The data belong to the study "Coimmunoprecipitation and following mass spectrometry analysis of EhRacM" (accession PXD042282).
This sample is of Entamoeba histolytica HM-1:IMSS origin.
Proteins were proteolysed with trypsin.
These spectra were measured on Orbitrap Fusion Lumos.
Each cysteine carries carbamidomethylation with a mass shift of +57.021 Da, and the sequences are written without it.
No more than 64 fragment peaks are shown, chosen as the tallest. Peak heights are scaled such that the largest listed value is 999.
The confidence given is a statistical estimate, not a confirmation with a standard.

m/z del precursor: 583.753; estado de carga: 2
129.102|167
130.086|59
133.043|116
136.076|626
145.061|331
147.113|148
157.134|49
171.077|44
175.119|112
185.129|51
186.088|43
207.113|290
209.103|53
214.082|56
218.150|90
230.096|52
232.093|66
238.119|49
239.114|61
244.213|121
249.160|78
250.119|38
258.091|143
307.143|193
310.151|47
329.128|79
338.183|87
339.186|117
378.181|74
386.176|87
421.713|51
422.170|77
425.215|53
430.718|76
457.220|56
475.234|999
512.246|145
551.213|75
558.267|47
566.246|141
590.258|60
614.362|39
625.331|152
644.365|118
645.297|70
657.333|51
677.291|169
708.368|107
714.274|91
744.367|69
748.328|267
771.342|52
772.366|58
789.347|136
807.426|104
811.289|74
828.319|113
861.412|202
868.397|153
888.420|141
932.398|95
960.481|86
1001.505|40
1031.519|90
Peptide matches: {"SFCM(+15.99)LSSYR": "high, 99%"}
Modified residues: oxidation on M4
Theoretical neutral mass: 1165.4896 Da
Explained intensity: 26%
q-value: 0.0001
Source protein: asparagine--tRNA ligase (EHI_126920, C4LWW8)
Organism: Entamoeba histolytica
Peak assignments:
mz,ion
175.119,y1
338.183,y2
425.215,y3
512.246,y4
625.331,y5
772.366,y6
932.398,y7
708.368,y6-CH4SO
868.397,y7-CH4SO
207.113,a2
133.043,immonium C(cam)
136.076,immonium Y
Apparently also in the isolation window: SGSTFTHAVLASDPCAK [z=3] - b2 145.061, y1 147.113, y2 218.150, b3 232.093, y3 378.181, y4 475.234, y5 590.258, y6 677.291, y7 748.328, b8 789.347, y8 861.412, b9 888.420, y9 960.481, b10 1001.505, y10 1031.519